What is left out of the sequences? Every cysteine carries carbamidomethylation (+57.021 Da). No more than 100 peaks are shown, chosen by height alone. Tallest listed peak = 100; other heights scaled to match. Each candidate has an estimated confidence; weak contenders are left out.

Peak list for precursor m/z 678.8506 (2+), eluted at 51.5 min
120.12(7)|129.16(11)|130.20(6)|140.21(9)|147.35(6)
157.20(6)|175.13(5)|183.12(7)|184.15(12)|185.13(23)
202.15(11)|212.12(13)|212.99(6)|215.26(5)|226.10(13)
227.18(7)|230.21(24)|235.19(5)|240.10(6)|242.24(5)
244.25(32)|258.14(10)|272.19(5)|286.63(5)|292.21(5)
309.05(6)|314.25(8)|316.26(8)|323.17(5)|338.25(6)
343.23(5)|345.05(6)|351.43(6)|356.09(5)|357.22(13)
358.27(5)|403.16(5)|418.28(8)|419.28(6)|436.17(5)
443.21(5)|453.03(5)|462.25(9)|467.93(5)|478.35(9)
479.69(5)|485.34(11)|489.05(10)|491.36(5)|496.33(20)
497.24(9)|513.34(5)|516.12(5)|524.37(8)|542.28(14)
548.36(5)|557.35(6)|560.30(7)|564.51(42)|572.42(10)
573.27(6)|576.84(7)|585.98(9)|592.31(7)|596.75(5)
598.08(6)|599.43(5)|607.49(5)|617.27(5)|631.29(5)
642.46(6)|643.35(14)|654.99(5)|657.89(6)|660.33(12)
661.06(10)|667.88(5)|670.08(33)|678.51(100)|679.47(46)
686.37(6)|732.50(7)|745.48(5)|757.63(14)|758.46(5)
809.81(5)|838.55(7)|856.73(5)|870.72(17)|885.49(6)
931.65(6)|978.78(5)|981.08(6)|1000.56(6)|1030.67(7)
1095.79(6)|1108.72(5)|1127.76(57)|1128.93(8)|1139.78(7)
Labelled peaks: 147.35 y1 | 244.25 y2 | 357.22 y3 | 485.34 y4 | 572.42 y5 | 643.35 y6 | 757.63 y7 | 870.72 y8 | 1030.67 y9 | 1127.76 y10 | 564.51 y10++ | 230.21 b2 | 1000.56 b9 | 129.16 y1-H2O | 212.12 b2-H2O | 202.15 a2 | 670.08 precursor-H2O++ | 758.46 y7 isotope | 1128.93 y10 isotope
ID: QTPCLNASQLPK
Confidence: 95%
PTMs: only the fixed ones
Mass error: -0.1 ppm
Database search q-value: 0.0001
Protein match: Membrane lipoprotein (DR_2070, Q9RSQ4)
Location: 239-250
Species: Deinococcus radiodurans
Residues whose order the peaks leave open: Q1-T2

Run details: Proteins were subjected to digestion with trypsin. Fragmentation mode: HCD. Fragment masses are of low resolution, good to about 0.5 m/z.